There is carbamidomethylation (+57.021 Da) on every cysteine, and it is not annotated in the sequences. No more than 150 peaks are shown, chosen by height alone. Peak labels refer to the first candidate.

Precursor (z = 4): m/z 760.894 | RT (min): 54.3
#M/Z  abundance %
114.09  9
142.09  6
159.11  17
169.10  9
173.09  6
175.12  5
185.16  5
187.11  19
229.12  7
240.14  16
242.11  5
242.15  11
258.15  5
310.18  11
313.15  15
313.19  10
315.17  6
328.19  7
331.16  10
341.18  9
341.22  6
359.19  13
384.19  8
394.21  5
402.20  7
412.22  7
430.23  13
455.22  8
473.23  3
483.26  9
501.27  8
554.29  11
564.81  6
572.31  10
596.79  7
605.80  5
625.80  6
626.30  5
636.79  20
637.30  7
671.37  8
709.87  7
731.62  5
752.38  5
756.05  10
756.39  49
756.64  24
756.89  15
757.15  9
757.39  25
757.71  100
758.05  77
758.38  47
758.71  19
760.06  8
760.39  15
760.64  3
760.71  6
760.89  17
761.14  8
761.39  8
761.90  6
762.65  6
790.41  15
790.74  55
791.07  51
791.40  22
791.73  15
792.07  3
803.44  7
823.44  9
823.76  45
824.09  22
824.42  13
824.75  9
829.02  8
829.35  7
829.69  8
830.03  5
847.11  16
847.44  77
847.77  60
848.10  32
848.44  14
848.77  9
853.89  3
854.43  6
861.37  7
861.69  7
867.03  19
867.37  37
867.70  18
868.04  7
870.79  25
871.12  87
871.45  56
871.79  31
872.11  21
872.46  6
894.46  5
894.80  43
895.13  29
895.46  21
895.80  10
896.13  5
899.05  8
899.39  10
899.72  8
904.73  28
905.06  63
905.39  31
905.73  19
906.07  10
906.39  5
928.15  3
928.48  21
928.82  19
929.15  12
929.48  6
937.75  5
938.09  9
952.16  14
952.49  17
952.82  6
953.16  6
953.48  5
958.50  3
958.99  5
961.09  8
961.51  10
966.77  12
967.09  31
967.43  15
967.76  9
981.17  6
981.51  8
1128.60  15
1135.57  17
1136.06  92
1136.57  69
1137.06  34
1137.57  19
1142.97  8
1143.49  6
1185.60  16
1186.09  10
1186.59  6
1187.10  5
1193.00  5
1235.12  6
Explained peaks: y1 +R 175.12 | y6 803.44 | y9 +PLD 1128.60 | y9^2 564.81 | y17^2 958.50 | y20^2 +PEQ(deam) 1136.06 | y20^3 757.71 | y21^2 +V 1185.60 | y21^3 790.74 | y22^2 +V 1235.12 | y22^3 823.76 | y23^3 +A 847.44 | y24^3 +A 871.12 | y25^3 +A 894.80 | y26^3 +T 928.48 | y27^3 +A 952.16 | y28^3 +S 981.17 | b2 +VS 187.11 | b3 +A 258.15 | b4 +T 359.19 | b5 +A 430.23 | b6 +A 501.27 | b7 +A 572.31 | b8 +V 671.37 | y13-18^2 752.38 | b2-18 169.10 | b3-18 240.14 | b4-18 341.18 | b5-18 412.22 | b6-18 483.26 | b7-18 554.29 | a2 159.11 | p-18^4 756.39 | p-17^4 756.64 | p^4 760.89 | int(AT) 173.09 | int(LD) 229.12 | int(AAV) 242.15 | int(AAAV) 313.19 | int(ATAA) 315.17 | int(SATA) 331.16 | int(AAVV) 341.22 | p-17^4 isotope 756.89 | y20^3 isotope 758.05 | y20^3 2nd isotope 758.38 | y20^3 3rd isotope 758.71 | p^4 isotope 761.14 | p^4 2nd isotope 761.39 | y21^3 isotope 791.07 | y21^3 2nd isotope 791.40 | y21^3 3rd isotope 791.73 | y23^3 isotope 847.77 | y23^3 2nd isotope 848.10 | y23^3 3rd isotope 848.44 | y24^3 isotope 871.45 | y24^3 2nd isotope 871.79 | y25^3 isotope 895.13 | y25^3 2nd isotope 895.46 | y25^3 3rd isotope 895.80 | y26^3 isotope 928.82 | y26^3 2nd isotope 929.15 | y26^3 3rd isotope 929.48 | y27^3 isotope 952.49 | y17^2 isotope 958.99 | y28^3 isotope 981.51 | y20^2 isotope 1136.57 | y20^2 2nd isotope 1137.06 | y20^2 3rd isotope 1137.57 | y21^2 isotope 1186.09 | y21^2 2nd isotope 1186.59
Peptide: VSATAAAVVPEQ(deam)HASVAGQHPLDWLLTDR
Estimated probability: 0.50
Alternatives: VSATAAAVVPEQHASVAGQ(deam)HPLDWLLTDR [0.45]
The fragments leave the site open.
Protein's organism: Homo sapiens
Measured neutral mass: 3039.547 Da

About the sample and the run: The sample was prepared from Homo sapiens. MS2 fragmentation method: HCD.